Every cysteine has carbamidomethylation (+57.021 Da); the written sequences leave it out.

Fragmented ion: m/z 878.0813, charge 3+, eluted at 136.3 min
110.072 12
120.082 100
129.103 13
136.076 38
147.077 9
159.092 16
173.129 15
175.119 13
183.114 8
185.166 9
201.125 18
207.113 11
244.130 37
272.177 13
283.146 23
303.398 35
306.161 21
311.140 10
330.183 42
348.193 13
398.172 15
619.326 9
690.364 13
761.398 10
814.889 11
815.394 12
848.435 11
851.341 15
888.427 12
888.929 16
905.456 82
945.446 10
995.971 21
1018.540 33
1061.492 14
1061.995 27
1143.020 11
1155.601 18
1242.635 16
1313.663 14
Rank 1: ISFYMTNFGEEASHIGSAAALEMR
Est. probability: 99%
Modifications: none | Chemical formula: C115H174N30O37S2 | Calculated monoisotopic mass: 2631.2098 Da | Mass error: +4.7 ppm | Matched intensity: 77% | Backbone bonds with an ion: 18 of 23 | Precursor neutral mass: 2631.222 Da
Peak labels: 175.12 y1; 306.16 y2; 619.33 y5; 690.36 y6; 761.40 y7; 848.44 y8; 905.46 y9; 1018.54 y10; 1155.60 y11; 1242.64 y12; 1313.66 y13; 814.89 y16^2+; 888.43 y17^2+; 945.45 y18^2+; 995.97 y19^2+; 1143.02 y21^2+; 201.13 b2; 348.19 b3; 1061.49 b9; 183.11 b2-H2O; 330.18 b3-H2O; 173.13 a2; 283.15 int FY-CO; 311.14 int FY; 398.17 int SFY; 110.07 H immonium; 120.08 F immonium; 136.08 Y immonium; 815.39 y16^2+ 13C; 888.93 y17^2+ 13C

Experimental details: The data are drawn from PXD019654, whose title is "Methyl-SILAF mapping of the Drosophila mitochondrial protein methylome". Source organism: Drosophila melanogaster. Peptides were produced with trypsin as the protease. Note that fragmentation was by HCD.